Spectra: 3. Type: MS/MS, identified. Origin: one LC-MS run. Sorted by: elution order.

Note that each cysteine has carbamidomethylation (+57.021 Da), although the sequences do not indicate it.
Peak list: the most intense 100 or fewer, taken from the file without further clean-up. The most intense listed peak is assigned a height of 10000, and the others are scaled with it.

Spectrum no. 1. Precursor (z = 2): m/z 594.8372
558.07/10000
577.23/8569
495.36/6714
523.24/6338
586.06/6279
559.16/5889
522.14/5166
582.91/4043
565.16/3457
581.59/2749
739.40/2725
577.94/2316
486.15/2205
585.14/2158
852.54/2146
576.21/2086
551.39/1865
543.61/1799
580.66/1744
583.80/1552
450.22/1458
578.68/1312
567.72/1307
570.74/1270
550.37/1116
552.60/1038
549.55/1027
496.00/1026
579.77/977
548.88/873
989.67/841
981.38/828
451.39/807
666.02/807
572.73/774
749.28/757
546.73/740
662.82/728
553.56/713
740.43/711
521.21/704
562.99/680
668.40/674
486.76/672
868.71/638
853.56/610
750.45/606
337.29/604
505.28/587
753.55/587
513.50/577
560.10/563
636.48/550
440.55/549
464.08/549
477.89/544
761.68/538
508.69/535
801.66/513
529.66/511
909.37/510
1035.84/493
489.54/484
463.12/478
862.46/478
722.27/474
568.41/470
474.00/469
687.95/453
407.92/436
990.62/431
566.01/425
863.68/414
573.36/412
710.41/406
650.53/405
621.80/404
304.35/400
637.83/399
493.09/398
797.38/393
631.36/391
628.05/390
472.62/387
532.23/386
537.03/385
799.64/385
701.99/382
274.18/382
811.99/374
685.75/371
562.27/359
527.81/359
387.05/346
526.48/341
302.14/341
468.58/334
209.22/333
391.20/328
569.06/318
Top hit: AQHLADILSSK[+6.0201]
Certainty: 99%
Calculated mass: 1187.6606 Da
Explained intensity: 20%
Residues the ladder does not order: A1-Q2, D6-I7, S9-K11
Matched peaks:
| m/z | ion |
|---|---|
| 495.36 | y9^2 |
| 586.06 | precursor-H2O^2 |
| 739.40 | y7 |
| 852.54 | y8 |
| 450.22 | b4 |
| 989.67 | y9 |
| 749.28 | b7 |
| 740.43 | y7 iso1 |
| 521.21 | b5 |
| 668.40 | y6 |
| 853.56 | y8 iso1 |
| 337.29 | b3 |
| 862.46 | b8 |
| 990.62 | y9 iso1 |

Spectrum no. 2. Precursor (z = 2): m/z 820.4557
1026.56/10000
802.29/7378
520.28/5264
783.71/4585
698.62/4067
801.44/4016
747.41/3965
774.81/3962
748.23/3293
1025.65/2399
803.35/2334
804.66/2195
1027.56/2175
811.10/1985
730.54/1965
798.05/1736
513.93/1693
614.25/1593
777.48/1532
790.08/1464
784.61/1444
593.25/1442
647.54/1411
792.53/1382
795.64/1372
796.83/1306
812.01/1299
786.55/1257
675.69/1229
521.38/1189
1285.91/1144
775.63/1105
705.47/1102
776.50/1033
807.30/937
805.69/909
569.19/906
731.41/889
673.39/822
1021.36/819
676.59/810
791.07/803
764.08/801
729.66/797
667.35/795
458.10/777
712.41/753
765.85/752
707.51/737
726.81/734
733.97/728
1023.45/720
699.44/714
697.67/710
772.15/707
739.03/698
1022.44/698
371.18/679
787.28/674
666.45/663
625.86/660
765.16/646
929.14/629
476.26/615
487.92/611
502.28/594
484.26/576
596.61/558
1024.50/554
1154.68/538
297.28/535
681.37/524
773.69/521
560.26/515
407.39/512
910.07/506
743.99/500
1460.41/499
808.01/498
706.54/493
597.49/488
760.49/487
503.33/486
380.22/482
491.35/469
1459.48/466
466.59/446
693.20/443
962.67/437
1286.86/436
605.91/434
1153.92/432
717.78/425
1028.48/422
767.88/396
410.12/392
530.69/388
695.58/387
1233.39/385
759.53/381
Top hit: LLQMQPAQHGEIIR[+6.0201]
Certainty: 98%
Calculated mass: 1638.8971 Da
Explained intensity: 21%
Source protein: AP-3 complex subunit beta-1 (Ap3b1, Q9Z1T1)
Protein positions: 469-482
Residues the ladder does not order: L2-M4, P6-Q8, G10-E11, I12-R14
Matched peaks:
| m/z | ion |
|---|---|
| 1026.56 | y9 |
| 698.62 | y12-H2O^2 |
| 1027.56 | y9 iso1 |
| 730.54 | y6 |
| 513.93 | y9^2 |
| 614.25 | b5 |
| 593.25 | y5 |
| 731.41 | y6 iso1 |
| 764.08 | y13^2 |
| 712.41 | y6-H2O |
| 1154.68 | y10 |
| 407.39 | y3 |
| 693.20 | b6-H2O |

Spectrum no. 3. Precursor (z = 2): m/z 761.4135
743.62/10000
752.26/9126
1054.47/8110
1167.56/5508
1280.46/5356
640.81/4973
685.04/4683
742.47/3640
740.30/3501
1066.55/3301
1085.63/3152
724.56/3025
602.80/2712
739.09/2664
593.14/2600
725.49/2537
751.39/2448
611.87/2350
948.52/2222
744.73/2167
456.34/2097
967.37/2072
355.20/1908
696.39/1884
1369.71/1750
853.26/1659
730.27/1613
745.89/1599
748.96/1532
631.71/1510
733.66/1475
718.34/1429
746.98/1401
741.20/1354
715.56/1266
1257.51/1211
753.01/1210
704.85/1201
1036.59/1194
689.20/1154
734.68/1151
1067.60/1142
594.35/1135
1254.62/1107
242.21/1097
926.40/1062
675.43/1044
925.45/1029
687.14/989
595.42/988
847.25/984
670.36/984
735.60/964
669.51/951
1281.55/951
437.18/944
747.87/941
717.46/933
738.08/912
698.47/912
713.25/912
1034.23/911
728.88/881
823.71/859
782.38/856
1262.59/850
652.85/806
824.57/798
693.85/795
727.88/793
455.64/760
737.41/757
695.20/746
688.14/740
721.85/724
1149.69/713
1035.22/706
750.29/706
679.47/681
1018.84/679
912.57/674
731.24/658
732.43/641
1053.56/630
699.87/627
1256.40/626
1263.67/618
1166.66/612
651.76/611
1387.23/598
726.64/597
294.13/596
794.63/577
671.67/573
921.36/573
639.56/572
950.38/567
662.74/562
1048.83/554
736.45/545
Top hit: LQLLSNLFHGMDK[+6.0201]
Certainty: 99%
Calculated mass: 1520.8117 Da
Explained intensity: 37%
Source protein: Eukaryotic translation initiation factor 3 subunit M (Eif3m, Q99JX4)
Protein positions: 103-115
Residues the ladder does not order: G10-M11
Matched peaks:
| m/z | ion |
|---|---|
| 752.26 | precursor-H2O^2 |
| 1054.47 | y9 |
| 1167.56 | y10 |
| 1280.46 | y11 |
| 640.81 | y11^2 |
| 740.30 | y6 |
| 1066.55 | b9 |
| 593.14 | y5 |
| 967.37 | y8 |
| 355.20 | b3 |
| 1369.71 | b12 |
| 853.26 | y7 |
| 741.20 | y6 iso1 |
| 704.85 | y12^2 |
| 1067.60 | b9 iso1 |
| 1254.62 | b11 |
| 242.21 | b2 |
| 1281.55 | y11 iso1 |
| 782.38 | b7 |
| 1262.59 | y11-H2O |
| 912.57 | b8-NH3 |
| 950.38 | y8-NH3 |

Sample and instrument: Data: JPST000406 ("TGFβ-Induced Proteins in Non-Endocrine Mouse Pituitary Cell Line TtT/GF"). Taxonomy: Mus musculus. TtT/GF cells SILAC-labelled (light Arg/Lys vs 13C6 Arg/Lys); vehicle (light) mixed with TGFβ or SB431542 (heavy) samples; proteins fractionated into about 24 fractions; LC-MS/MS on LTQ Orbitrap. Digestion enzyme: trypsin. Instrument: LTQ Orbitrap. Expect fragment mass errors of up to 0.5 m/z.